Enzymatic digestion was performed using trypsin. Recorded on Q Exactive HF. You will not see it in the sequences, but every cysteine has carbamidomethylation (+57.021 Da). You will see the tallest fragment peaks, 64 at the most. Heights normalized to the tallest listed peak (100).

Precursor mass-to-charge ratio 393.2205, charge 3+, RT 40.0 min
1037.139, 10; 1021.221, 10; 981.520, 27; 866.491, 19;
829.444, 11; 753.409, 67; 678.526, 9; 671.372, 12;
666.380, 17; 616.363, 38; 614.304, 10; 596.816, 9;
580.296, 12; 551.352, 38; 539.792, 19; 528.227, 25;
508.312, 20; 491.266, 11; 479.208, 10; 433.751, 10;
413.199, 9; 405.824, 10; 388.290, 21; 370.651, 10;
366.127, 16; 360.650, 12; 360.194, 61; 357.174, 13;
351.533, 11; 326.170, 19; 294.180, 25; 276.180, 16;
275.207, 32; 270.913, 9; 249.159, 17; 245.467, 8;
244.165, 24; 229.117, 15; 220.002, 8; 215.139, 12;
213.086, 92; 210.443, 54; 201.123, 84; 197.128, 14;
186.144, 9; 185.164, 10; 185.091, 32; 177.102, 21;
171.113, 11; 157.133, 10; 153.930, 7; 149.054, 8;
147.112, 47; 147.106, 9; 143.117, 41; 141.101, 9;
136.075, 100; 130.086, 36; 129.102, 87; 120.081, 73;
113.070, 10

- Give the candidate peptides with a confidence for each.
  VPDISDYIKK
ID confidence: 99%

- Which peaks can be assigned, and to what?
  129.102 -> y1-18, 130.086 -> y1-17, 136.075 -> Y immonium, 147.112 -> y1, 197.128 -> b2, 275.207 -> y2, 276.180 -> y4^2, 326.170 -> PDI internal, 360.194 -> y9^3, 366.127 -> SDY internal, 388.290 -> y3, 413.199 -> PDIS internal, 433.751 -> y7^2, 479.208 -> ISDY internal, 491.266 -> y8^2, 528.227 -> PDISD internal, 539.792 -> y9^2, 551.352 -> y4, 666.380 -> y5, 753.409 -> y6, 866.491 -> y7, 981.520 -> y8